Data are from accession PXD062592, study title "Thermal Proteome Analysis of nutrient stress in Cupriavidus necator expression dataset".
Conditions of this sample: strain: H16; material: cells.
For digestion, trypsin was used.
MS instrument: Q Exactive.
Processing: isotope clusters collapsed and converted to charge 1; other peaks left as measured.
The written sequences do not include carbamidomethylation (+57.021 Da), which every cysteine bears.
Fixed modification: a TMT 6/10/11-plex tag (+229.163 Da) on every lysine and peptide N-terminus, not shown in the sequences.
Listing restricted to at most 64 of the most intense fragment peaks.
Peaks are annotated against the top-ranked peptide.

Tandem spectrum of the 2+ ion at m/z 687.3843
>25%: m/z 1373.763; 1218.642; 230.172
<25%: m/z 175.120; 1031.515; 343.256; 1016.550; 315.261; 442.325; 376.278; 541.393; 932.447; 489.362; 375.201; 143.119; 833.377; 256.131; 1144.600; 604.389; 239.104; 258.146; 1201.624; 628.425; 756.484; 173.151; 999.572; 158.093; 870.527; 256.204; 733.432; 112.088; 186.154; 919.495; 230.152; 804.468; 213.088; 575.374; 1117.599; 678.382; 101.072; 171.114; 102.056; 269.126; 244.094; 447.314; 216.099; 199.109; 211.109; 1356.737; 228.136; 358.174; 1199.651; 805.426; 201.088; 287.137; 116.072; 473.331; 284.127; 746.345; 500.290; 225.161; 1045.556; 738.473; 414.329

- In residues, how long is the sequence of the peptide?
  Number of residues: 10.

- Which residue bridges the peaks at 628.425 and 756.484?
  That is a gap of 128.059, so it matches glutamine (Q) (residue mass 128.059).

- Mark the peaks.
  175.12 (y1 +R), 375.20 (y3 +AE), 746.35 (y6 +QNE), 833.38 (y7 +S), 932.45 (y8 +V), 1031.52 (y9 +V), 343.26 (b1 +I), 442.33 (b2 +V), 541.39 (b3 +V), 628.43 (b4 +S), 756.48 (b5 +Q), 870.53 (b6 +N), 999.57 (b7 +E), 1199.65 (b9 +AE), 158.09 (y1-NH3), 287.14 (y2-NH3), 358.17 (y3-NH3), 738.47 (b5-H2O), 315.26 (a1), 414.33 (a2), 678.38 (p-H2O^2), 1373.76 (p), 101.07 (imm(Q)), 102.06 (imm(E)), 112.09 (imm(R-NH3)), 230.17 (whole tag)

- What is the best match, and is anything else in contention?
  IVVSQNEAER
Assignment confidence: 0.99

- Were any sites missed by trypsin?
  It has none.

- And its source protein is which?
  FAD-binding protein (glcD1, Q0K752), residues 326 to 335.

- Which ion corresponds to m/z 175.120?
  Identity of m/z 175.120: y1 - the last residue (R), charge 1+.